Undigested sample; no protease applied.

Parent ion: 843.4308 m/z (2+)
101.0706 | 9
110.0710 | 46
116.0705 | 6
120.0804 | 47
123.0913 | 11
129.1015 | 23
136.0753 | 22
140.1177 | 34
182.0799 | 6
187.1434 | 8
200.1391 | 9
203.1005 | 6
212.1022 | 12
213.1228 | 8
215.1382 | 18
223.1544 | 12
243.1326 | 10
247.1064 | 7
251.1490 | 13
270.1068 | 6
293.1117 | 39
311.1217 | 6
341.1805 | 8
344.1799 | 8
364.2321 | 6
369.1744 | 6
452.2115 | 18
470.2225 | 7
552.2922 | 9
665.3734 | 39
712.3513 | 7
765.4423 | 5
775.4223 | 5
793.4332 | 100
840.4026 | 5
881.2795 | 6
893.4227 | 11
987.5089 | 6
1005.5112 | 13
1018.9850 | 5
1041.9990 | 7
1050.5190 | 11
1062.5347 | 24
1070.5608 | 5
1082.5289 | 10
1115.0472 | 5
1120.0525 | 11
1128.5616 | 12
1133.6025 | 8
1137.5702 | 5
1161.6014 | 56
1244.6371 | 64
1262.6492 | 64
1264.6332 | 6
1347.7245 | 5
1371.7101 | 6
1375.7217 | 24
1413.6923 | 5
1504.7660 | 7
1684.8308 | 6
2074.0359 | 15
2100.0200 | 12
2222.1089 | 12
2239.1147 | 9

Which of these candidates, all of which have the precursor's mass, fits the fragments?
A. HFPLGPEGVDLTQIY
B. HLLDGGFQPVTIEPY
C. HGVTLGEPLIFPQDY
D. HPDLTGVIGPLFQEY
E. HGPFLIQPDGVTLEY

E

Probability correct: 99%
Interpreted peaks:
m/z 793.4332: b7
m/z 1244.6371: b12-H2O
m/z 1262.6492: b12
m/z 1161.6014: b11
m/z 120.0804: F immonium
m/z 110.0710: H immonium
m/z 665.3734: b6
m/z 293.1117: y2-H2O
m/z 1062.5347: b10
m/z 1375.7217: b13
m/z 136.0753: Y immonium
m/z 215.1382: TL internal
m/z 1005.5112: b9
m/z 893.4227: y8
m/z 243.1326: LE internal
m/z 552.2922: b5
m/z 101.0706: Q immonium
m/z 187.1434: TL-CO internal
m/z 344.1799: TLE internal
m/z 1133.6025: a11
m/z 1504.7660: b14
m/z 470.2225: PDGVT internal
m/z 182.0799: y1
m/z 987.5089: b9-H2O
m/z 311.1217: y2
m/z 369.1744: PDGV internal
m/z 270.1068: PDG internal
m/z 765.4423: a7
m/z 775.4223: b7-H2O